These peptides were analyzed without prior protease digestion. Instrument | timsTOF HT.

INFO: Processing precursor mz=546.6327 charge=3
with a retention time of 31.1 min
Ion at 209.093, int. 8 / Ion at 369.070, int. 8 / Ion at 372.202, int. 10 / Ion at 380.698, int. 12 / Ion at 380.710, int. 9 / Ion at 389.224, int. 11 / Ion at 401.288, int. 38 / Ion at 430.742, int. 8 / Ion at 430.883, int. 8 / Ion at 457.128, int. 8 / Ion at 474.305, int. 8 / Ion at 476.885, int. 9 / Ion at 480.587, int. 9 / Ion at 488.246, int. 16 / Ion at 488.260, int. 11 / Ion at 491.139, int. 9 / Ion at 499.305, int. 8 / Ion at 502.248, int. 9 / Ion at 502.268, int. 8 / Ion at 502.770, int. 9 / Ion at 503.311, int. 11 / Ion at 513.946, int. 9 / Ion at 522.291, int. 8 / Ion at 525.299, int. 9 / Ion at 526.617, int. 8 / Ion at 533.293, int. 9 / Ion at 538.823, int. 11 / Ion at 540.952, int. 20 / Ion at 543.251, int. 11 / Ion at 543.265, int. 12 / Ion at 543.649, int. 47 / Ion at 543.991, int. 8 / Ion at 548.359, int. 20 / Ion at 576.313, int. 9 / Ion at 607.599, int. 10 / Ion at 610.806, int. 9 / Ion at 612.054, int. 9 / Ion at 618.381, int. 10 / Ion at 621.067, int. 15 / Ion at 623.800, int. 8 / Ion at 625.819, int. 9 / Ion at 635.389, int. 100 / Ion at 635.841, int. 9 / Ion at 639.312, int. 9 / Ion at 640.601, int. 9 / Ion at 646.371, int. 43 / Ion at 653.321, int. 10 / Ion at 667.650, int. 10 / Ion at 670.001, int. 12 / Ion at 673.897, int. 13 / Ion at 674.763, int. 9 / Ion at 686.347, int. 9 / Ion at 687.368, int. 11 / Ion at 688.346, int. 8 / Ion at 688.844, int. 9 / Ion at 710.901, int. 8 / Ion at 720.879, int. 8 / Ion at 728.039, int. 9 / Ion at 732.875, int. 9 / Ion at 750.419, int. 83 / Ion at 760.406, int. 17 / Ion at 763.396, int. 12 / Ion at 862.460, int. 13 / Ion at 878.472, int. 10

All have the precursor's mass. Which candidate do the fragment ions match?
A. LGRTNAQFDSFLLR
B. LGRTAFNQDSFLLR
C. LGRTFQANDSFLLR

The answer is B.

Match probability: 0.99
Peak identities:
| m/z | ion |
|---|---|
| 401.288 | y3 |
| 548.359 | y4 |
| 635.389 | y5 |
| 750.419 | y6 |
| 878.472 | y7 |
| 499.305 | b5 |
| 646.371 | b6 |
| 760.406 | b7 |
| 380.710 | b7++ |
| 502.248 | b9++ |
| 430.742 | y7-H2O++ |
| 488.246 | y8-NH3++ |
| 372.202 | b7-NH3++ |
| 540.952 | prec-NH3+++ |